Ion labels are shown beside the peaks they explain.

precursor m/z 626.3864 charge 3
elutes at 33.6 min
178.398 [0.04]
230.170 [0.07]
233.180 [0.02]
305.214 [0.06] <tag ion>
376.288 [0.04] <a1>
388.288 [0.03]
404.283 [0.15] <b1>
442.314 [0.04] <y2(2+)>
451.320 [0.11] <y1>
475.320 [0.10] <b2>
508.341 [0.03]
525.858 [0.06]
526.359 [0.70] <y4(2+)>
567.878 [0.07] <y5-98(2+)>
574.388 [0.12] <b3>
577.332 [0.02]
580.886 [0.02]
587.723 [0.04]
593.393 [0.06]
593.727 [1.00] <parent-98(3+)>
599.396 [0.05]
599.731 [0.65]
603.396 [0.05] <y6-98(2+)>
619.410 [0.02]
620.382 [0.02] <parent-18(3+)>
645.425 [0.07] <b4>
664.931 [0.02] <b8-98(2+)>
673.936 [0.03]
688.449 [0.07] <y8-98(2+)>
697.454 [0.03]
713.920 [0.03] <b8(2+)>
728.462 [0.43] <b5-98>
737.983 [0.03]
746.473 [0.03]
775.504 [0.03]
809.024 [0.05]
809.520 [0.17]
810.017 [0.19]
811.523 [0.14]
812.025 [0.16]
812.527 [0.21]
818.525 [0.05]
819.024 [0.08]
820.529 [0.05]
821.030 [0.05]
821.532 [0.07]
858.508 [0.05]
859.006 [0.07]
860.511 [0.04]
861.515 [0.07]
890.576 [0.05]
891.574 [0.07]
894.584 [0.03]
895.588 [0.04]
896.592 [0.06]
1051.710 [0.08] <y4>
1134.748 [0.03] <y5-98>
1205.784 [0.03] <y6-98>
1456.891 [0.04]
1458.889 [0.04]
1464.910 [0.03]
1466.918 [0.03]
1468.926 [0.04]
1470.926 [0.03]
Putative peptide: [+304.2071]-VAVAT[+79.9663]PAK[+304.2071]K[+304.2071] (0.99)
Modified residues: a TMTpro tag on the N-terminus, phosphorylation on T5, a TMTpro tag on K8 and a TMTpro tag on K9
Theoretical neutral mass: 1876.1369 Da
Precursor mass error: +0.3 ppm
Taxon: Homo sapiens
Neutral mass: 1876.137 Da

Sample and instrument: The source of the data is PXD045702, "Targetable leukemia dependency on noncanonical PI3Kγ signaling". The sample is from Homo sapiens. Sample conditions: extract: phosphopeptide enrichment (Fe-NTA). Protein cleavage by trypsin. Peptides were fragmented with HCD and the spectra were recorded on Orbitrap Fusion Lumos.